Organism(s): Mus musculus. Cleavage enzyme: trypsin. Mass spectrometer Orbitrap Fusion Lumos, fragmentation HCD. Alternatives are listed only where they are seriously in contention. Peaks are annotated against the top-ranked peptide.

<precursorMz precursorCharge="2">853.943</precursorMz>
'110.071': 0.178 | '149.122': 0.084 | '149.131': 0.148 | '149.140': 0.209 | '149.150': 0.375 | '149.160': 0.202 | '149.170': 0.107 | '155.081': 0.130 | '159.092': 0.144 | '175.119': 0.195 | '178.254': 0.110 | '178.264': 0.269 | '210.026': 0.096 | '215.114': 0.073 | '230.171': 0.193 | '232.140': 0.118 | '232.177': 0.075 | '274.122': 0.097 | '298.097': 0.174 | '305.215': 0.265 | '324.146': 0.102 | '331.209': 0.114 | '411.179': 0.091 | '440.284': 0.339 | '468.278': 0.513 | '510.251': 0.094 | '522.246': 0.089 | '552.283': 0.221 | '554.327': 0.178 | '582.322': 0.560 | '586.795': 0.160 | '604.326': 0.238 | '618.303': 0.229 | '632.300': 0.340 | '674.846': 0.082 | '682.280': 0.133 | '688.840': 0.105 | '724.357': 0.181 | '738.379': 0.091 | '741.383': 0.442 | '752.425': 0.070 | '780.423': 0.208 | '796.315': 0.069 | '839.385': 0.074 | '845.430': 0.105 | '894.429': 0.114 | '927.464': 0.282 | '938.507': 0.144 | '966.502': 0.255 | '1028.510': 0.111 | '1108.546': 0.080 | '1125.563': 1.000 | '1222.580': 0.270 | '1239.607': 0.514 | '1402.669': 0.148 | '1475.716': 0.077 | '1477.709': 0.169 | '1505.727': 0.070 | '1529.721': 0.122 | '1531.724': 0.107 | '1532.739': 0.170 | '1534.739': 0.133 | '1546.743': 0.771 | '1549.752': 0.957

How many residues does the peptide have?
A total of 11 residues.

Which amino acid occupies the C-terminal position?
Arginine, written R.

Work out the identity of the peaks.
- 175.119: y1
- 232.140: y2
- 331.209: y3
- 604.326: y5
- 741.383: y6
- 927.464: y7
- 1028.510: y8
- 1125.563: y9
- 1239.607: y10
- 468.278: b1
- 582.322: b2
- 780.423: b4
- 966.502: b5
- 552.283: b6++
- 632.300: b7++
- 688.840: b8++
- 738.379: b9++
- 215.114: y2-NH3
- 724.357: y6-NH3
- 1108.546: y9-NH3
- 1222.580: y10-NH3
- 440.284: a1
- 554.327: a2
- 752.425: a4
- 938.507: a5
- 845.430: parent-NH3++
- 274.122: internal C[Carbamidomethyl]I
- 298.097: internal HC[Carbamidomethyl]
- 324.146: internal WH
- 411.179: internal HC[Carbamidomethyl]I
- 510.251: internal HC[Carbamidomethyl]IV
- 522.246: internal PTWH
- 682.280: internal PTWHC[Carbamidomethyl]
- 110.071: imm H
- 159.092: imm W
- 305.215: intact tag

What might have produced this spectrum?
[TMTpro]-YNPTWHC[Carbamidomethyl]IVGR
Posterior probability: 99%
Close rivals: nothing close